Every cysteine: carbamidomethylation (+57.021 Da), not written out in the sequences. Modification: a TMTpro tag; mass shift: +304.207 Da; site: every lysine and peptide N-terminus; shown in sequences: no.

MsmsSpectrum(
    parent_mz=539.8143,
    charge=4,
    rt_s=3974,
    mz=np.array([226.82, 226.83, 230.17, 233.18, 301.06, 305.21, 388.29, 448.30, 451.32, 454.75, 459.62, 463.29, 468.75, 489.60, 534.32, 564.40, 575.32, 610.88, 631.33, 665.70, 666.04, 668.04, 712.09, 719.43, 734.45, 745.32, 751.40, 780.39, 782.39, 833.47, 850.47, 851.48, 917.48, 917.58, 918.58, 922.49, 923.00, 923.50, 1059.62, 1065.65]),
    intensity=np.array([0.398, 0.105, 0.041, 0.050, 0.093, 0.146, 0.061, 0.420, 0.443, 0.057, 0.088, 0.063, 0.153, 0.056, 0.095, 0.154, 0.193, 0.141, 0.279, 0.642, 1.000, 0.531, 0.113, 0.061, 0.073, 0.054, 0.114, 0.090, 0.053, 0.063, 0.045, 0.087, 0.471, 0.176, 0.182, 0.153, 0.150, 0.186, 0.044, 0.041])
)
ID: unidentified
Precursor neutral mass: 2155.228 Da

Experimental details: Cleaved with trypsin. Measured on Orbitrap Fusion Lumos.